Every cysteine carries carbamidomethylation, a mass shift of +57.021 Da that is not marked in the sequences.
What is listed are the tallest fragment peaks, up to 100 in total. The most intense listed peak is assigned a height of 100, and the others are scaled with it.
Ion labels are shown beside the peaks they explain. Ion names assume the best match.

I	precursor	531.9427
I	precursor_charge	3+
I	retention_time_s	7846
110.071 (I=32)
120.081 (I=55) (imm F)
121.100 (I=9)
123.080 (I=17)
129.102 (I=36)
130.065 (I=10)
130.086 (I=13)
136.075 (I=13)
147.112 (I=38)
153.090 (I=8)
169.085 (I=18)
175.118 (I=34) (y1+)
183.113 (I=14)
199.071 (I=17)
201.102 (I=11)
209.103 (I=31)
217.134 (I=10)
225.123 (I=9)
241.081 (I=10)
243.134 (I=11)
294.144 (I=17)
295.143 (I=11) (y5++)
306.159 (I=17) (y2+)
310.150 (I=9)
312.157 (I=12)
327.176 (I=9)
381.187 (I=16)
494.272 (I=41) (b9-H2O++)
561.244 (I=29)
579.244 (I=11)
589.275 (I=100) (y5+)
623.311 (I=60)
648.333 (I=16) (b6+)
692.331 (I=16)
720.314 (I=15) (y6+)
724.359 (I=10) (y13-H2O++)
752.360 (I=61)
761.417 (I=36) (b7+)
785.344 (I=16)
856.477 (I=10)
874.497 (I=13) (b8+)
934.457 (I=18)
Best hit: KLGFSDIIMPGEMR (0.90)
Modifications: none
Chemical formula: C70H116N18O20S2
Calculated monoisotopic mass: 1592.8055 Da
Error: +0.5 ppm
Protein: Dedicator of cytokinesis protein 4 (Dock4, P59764)
Residues: 388-401
Taxon: Mus musculus
Precursor neutral mass: 1592.806 Da

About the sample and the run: The sample derives from Mus musculus. Protease for the digest: trypsin. What were the spectra measured on? Q Exactive Plus.